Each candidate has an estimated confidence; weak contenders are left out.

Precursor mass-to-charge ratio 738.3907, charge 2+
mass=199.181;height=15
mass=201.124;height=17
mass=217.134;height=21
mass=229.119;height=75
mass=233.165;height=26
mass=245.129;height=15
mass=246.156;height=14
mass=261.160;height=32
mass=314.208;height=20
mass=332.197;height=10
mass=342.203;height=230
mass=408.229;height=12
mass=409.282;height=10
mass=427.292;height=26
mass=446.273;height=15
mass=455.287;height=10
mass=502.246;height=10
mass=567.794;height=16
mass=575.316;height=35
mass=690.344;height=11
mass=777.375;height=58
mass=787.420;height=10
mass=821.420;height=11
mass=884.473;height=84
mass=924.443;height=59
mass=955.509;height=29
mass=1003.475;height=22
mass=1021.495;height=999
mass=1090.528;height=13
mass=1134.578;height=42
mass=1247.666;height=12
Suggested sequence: LDLLPFSDELSAR
Match confidence: 99%
Formula: C66H106N16O22
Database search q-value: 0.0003
Precursor neutral mass: 1474.767 Da
Order taken from the database: L1-D2, L10-S11, A12-R13
Fragment annotation:
mz,ion
201.124,a2
217.134,int PF-CO
229.119,b2
245.129,int PF
246.156,y2
314.208,a3
342.203,b3
427.292,a4
446.273,y4
455.287,b4
502.246,y9-H2O++
567.794,y10++
575.316,y5
690.344,y6
777.375,y7
924.443,y8
1021.495,y9
1134.578,y10
1247.666,y11

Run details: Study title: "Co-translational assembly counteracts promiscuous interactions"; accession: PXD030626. organism=Saccharomyces cerevisiae. Sample conditions: material: affinity pull-down eluate. The peptides result from digestion with trypsin. The experiment used Orbitrap Fusion Lumos as its mass spectrometer. Processing: isotope clusters collapsed and converted to charge 1; other peaks left as measured.